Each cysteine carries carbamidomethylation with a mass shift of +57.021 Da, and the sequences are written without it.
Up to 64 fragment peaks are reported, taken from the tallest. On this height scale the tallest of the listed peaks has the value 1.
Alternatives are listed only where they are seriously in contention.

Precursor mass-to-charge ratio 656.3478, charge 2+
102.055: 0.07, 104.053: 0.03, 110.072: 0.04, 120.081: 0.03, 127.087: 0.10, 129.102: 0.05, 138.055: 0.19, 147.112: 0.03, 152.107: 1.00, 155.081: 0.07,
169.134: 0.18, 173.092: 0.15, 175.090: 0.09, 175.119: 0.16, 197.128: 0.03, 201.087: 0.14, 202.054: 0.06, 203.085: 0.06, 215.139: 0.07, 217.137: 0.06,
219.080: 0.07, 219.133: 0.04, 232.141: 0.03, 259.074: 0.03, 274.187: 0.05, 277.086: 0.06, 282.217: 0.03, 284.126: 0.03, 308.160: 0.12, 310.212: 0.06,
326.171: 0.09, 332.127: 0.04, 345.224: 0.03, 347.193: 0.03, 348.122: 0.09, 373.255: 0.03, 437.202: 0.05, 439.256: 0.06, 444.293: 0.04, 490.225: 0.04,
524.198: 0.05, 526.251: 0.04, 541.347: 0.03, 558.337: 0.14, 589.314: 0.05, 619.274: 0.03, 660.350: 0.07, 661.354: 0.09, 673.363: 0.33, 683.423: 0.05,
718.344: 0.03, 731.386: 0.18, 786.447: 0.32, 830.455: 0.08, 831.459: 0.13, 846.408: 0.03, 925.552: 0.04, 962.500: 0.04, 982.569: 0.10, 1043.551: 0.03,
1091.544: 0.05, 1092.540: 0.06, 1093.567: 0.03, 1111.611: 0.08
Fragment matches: 175.119 (y_1+), 274.187 (y_2+), 373.255 (y_3+), 444.293 (y_4+), 558.337 (y_5+), 673.363 (y_6+), 786.447 (y_7+), 982.569 (y_8+), 1111.611 (y_9+), 201.087 (b_2+), 526.251 (b_4+), 173.092 (a_2+), 439.256 (int(EK(+68.03)I)), 102.055 (E immonium)
Suggested sequence: AEEK(+68.03)IDNAVVR (confident, 99%)
Chemical formula: C56H94N16O20
Calculated mass: 1310.6830 Da
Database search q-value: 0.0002
Protein's organism: Escherichia coli

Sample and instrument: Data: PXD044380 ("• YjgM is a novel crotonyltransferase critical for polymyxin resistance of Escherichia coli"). Biological source: Escherichia coli. The study asks whether lysine crotonylation occurs in Escherichia coli and how the crotonyltransferase YjgM affects polymyxin resistance through crotonylation of PmrA. Crotonylated peptides were enriched from whole-cell protein digests and analysed by LC-MS/MS. Only one wild-type run is deposited here. Sample conditions: material: whole-cell protein; genotype: wild type; extract: crotonyl-lysine peptide enrichment. Digestion was done with trypsin. Instrument: Q Exactive; fragmentation: HCD.